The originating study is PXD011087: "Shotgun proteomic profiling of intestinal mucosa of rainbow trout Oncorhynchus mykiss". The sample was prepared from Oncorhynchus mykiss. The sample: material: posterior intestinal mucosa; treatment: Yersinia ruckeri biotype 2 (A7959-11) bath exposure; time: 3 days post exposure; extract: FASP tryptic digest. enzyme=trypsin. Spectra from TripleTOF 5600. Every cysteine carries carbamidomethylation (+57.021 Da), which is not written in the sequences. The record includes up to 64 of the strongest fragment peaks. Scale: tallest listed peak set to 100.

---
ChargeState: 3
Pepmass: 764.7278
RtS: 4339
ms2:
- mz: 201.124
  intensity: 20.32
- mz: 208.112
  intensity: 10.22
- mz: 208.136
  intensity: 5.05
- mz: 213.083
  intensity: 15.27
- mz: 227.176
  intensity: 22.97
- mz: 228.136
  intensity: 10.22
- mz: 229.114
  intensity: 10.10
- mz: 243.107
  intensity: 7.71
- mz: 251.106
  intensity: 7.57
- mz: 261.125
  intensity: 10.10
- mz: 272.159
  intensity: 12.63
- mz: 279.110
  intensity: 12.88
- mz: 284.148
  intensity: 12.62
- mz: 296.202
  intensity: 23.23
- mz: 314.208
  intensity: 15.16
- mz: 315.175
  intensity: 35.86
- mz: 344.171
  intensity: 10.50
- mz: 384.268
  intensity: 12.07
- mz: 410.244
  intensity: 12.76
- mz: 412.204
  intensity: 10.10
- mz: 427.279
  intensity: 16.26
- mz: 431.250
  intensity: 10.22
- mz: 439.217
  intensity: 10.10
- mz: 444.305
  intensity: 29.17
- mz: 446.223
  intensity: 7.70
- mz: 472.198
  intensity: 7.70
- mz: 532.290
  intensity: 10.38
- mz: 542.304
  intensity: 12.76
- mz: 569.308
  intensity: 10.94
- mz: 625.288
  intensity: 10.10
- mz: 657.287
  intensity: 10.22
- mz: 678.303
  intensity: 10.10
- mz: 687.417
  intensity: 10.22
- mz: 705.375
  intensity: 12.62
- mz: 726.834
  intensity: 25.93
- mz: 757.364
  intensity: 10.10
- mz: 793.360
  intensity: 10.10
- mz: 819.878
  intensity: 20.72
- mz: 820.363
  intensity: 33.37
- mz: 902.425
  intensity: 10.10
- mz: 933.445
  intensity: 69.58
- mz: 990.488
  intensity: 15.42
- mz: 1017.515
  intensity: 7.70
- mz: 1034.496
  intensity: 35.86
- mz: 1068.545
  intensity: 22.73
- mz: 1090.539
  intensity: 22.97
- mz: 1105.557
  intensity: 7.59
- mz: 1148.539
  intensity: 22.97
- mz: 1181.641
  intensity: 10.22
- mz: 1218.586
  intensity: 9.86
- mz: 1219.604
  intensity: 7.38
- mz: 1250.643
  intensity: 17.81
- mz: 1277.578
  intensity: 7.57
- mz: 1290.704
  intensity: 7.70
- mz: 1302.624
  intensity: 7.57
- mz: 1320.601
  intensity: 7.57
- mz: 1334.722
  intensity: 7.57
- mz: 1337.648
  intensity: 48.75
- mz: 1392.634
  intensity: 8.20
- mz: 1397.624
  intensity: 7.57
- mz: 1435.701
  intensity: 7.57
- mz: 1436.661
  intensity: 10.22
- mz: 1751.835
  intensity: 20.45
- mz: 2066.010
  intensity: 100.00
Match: IISLNLWDTAGQEEYDRLR
Probability correct: 0.90
Chemical formula: C101H158N28O33
Theoretical neutral mass: 2291.1546 Da
Precursor mass error: +3.0 ppm
Intensity explained: 46%
Backbone bonds with an ion: 8 of 18
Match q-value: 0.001
Protein's organism: Oncorhynchus mykiss
Neutral mass: 2291.162 Da
Residues whose order the peaks leave open: T9-D16, R17-R19
Fragment annotation:
  444.31 y3
  1337.65 y11
  726.83 y12++
  819.88 y13++
  1751.84 y14
  933.45 y15++
  2066.01 y17
  227.18 b2
  314.21 b3
  427.28 y3-NH3
  542.30 y4-NH3
  705.38 y5-NH3
  1090.54 y8-H2O
  1148.54 y9-NH3
  1218.59 y10-H2O
  201.12 IS internal
  228.14 LN internal